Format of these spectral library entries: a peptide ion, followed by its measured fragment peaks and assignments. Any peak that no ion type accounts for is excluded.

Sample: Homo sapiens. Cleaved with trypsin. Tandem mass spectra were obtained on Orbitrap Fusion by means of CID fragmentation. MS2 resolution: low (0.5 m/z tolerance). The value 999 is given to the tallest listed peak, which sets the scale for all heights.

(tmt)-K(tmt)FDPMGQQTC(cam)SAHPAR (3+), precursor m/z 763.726
343.24 48 y3
425.39 999 b3 2+
480.31 26 y4
539.49 34 b5 2+
551.30 21 y5
638.24 21 y6
695.92 118 b8 2+
720.98 146 y13 2+
746.29 49 b9 2+
798.26 39 y7
849.34 136 b3
850.37 31 b3 13C
869.89 29 b11 2+
899.42 64 y8
905.35 53 b12 2+
973.97 114 b13 2+
1027.26 27 y9
1057.92 45 b15 2+
1423.57 34 y13-NH3
1424.64 15 y13-NH3 13C
1440.60 308 y13
1441.57 154 y13 13C
Probability: 0.99

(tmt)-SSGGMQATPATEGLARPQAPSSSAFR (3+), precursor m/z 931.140
649.27 151 b5
723.14 919 y14 2+
751.27 160 y7
752.36 61 y7 13C
777.16 250 b6
778.22 84 b6 13C
822.31 93 y8
848.15 210 b7
849.20 126 b7 13C
863.97 59 b16-H2O 2+
873.49 332 y17 2+
922.06 370 y18 2+
949.19 336 b8
950.48 313 y9
972.69 250 y19 2+
985.57 95 b18 2+
1008.47 190 y20 2+
1021.33 152 b19 2+
1047.20 422 y10
1072.26 219 y21 2+
1137.64 87 y22 2+
1165.96 104 y23 2+
1194.95 292 y24 2+
1200.12 96 b23 2+
1236.01 135 b24 2+
1238.40 584 y25 2+
1309.19 427 b25 2+
1319.42 999 a12
1347.49 156 b12
1348.44 99 b12 13C
Probability: 0.99

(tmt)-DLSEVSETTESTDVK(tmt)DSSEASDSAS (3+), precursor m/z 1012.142
537.26 121 y6
937.35 114 y10-H2O
1040.36 868 b15 2+
1098.14 186 b16 2+
1141.38 756 b17 2+
1184.94 578 b18 2+
1249.49 999 b19 2+
1285.12 996 b20 2+
1328.87 171 b21 2+
1386.20 580 b22 2+
1429.80 108 b23 2+
Probability: 0.99

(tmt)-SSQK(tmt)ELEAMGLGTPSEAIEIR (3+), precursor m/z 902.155
509.85 219 b5 2+
601.34 88 y5
631.04 646 b7 2+
666.64 745 b8 2+
732.17 548 b9 2+
760.63 999 b10 2+
816.63 281 b11 2+
845.65 628 b12 2+
914.27 386 y8
915.32 203 y8 13C
1015.33 110 y9
1052.83 137 b16 2+
1072.27 368 y10
1088.19 120 b17 2+
1144.92 135 b18 2+
1242.34 203 y12
1445.58 102 b9-NH3
Probability: 0.99